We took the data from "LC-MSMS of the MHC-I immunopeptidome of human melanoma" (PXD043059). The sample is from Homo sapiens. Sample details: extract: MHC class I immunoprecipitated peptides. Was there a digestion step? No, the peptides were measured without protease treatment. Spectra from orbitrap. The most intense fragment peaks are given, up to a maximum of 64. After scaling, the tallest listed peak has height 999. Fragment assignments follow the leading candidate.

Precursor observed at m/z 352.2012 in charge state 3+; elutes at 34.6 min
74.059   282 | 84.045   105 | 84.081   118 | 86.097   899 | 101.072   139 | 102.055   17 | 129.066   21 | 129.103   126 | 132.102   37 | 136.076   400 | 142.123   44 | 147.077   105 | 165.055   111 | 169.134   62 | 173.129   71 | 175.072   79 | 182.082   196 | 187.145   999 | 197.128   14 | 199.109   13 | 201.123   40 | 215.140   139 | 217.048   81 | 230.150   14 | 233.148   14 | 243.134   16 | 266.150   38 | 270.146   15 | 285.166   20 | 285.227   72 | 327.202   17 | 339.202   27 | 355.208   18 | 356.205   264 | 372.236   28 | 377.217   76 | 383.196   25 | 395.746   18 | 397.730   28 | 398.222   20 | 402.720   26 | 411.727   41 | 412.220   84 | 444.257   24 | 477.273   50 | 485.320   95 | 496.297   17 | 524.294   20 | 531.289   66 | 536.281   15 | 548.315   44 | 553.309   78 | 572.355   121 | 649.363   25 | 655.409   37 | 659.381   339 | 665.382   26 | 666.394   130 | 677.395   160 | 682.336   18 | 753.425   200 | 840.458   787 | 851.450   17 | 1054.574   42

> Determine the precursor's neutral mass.
With 1.00728 as the proton mass, (m/z − 1.00728) × 3 = 1053.582 Da.

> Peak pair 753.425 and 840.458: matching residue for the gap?
Gap of 87.033 observed, consistent with residue mass 87.032 for serine (S).

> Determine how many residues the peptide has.
The peptide is 9 residues long.

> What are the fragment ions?
182.082: y1+ +Y
199.109: y3++ +SK
553.309: y4+ +R
666.394: y5+ +I
753.425: y6+ +S
377.217: y6++
840.458: y7+ +S
477.273: y8++ +L
215.140: b2+ +TL
147.077: y2-NH3++
536.281: y4-NH3+
649.363: y5-NH3+
411.727: y7-H2O++
412.220: y7-NH3++
197.128: b2-H2O+
74.059: a1+
187.145: a2+
173.129: internal-LS-CO
175.072: internal-SS
201.123: internal-LS
372.236: internal-RSK
444.257: internal-SSIR
485.320: internal-IRSK
84.081: immonium K-NH3
86.097: immonium L/I
136.076: immonium Y

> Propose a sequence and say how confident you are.
TLSSIRSKY
Conf.: 0.99